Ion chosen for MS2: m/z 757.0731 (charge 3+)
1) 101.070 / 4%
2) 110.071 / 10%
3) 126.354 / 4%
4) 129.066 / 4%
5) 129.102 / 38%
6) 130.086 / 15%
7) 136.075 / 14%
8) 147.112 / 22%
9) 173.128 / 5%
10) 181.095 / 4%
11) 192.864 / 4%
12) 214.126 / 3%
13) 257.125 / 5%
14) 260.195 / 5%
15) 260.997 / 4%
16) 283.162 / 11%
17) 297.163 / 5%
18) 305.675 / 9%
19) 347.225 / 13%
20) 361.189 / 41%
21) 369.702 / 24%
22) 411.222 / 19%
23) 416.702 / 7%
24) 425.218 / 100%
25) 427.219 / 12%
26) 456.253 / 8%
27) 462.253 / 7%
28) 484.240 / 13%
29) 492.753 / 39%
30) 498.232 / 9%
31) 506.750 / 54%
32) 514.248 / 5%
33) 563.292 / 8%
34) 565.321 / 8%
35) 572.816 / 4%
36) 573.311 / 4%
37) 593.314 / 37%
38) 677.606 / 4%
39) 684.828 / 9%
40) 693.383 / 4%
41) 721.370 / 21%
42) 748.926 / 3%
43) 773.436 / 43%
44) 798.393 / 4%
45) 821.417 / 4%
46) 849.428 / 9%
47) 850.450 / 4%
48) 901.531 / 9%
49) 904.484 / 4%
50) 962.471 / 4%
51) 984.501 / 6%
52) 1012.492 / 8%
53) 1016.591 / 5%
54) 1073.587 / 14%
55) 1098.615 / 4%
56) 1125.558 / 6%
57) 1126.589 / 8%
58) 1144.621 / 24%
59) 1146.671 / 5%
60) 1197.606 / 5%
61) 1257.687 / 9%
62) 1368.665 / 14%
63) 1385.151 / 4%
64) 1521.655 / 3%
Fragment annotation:
mz,ion
425.218,b7++
506.750,b8++
773.436,y7
361.189,b6++
129.102,y1-H2O
593.314,b5
1144.621,y11
147.112,y1
721.370,b6
130.086,y1-NH3
1368.665,b12
1073.587,y10
136.075,imm(Y)
347.225,y3
427.219,internal PTLD
110.071,imm(H)
901.531,y8
849.428,b7
684.828,b12++
1257.687,y12
498.232,b8-NH3++
1012.492,b8
565.321,a5
456.253,b4
1126.589,y11-H2O
563.292,b9++
462.253,y4
416.702,b7-NH3++
984.501,a8
1125.558,b9
260.195,y2
514.248,internal PTLDS
257.125,internal QQ
297.163,b5++
572.816,y11++
904.484,b16++
101.070,imm(Q)
129.066,internal AG
214.126,b2
First choice: GRELHQQYLAGDKPTLDSLK
Match confidence: high
Next best: none close
Precursor error: +4.9 ppm
Bonds covered: 14 of 19
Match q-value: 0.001
Precursor neutral mass: 2268.197 Da

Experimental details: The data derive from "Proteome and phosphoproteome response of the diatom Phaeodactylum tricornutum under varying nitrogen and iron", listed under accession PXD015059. Experimental condition: organism: Phaeodactylum tricornutum; material: cells. Enzyme: trypsin. What were the spectra measured on? LTQ Orbitrap Velos.